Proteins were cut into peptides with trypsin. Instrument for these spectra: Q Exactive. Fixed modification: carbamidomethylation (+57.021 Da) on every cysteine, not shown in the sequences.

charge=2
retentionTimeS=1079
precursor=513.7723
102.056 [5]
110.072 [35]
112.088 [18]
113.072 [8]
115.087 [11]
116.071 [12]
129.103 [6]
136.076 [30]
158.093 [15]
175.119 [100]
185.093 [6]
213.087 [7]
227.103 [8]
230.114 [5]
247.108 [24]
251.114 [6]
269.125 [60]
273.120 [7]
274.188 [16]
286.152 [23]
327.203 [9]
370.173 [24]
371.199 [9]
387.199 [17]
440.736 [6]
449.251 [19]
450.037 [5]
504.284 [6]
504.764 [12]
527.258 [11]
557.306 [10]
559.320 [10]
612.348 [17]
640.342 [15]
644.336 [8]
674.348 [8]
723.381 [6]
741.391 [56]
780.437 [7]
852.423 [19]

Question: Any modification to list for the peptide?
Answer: No modifications to list.

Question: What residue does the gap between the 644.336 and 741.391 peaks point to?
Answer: The residue mass of proline (P) is 97.053, which matches the gap of 97.055.

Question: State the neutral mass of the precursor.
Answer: First m/z − 1.00728, then × 2: 1025.530 Da.

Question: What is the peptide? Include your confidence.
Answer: ERPSGIPDR [0.99]

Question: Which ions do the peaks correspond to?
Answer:
y1: 175.119
y3: 387.199
y5: 557.306
y6: 644.336
y7: 741.391
y7++: 371.199
y8++: 449.251
b2: 286.152
b5: 527.258
b6: 640.342
b8: 852.423
y1-NH3: 158.093
y2-NH3: 273.120
y3-NH3: 370.173
y7-H2O: 723.381
y8-NH3++: 440.736
b2-NH3: 269.125
a1: 102.056
a6: 612.348
p-H2O++: 504.764
internal PS: 185.093
internal PD: 213.087
immonium R-NH3: 112.088